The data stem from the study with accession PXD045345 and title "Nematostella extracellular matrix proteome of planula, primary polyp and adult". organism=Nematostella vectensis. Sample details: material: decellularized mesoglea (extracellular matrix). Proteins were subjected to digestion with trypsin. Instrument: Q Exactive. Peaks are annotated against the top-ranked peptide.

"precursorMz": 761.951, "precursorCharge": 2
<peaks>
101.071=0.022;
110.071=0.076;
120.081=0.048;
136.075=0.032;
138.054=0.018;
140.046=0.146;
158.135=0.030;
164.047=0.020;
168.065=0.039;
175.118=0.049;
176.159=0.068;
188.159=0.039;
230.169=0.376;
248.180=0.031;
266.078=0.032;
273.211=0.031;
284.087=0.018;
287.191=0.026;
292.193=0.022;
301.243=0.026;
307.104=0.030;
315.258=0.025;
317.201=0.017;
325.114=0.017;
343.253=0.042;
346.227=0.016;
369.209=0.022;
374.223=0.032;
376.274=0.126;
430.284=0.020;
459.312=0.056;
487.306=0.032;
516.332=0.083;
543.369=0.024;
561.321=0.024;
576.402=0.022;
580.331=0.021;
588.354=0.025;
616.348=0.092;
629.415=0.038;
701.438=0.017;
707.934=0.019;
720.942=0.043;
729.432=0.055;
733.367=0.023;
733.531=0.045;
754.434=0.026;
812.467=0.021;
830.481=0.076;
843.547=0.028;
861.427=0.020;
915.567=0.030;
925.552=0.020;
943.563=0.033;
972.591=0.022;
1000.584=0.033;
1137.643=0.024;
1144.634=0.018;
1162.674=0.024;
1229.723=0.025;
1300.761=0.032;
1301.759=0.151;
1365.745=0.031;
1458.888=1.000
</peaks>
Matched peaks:
- cleaved tag, 230.17
- b1, 287.19
- a2, 346.23
- b2, 374.22
- y1, 376.27
- a3, 459.31
- b3, 487.31
- y3-CH4SO, 516.33
- y3, 580.33
- a4, 588.35
- b4, 616.35
- y4-CH4SO, 629.42
- a5, 701.44
- b5, 729.43
- b6-H2O, 812.47
- b6, 830.48
- y6-CH4SO, 843.55
- a7, 915.57
- b7-H2O, 925.55
- b7, 943.56
- a8, 972.59
- b8, 1000.58
Best match: [+229.1629]-GSLELTIGM[+15.9949]K[+229.1629]
Estimated probability: 0.99
Other contenders: none found
Elemental formula: C61[13C]8H121N13[15N]2O20S; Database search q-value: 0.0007; Protein match: Septin-type G domain-containing protein (NEMVEDRAFT_v1g240575, A7RTI7); Measured neutral mass: 1521.887 Da; Order not shown by the fragments: none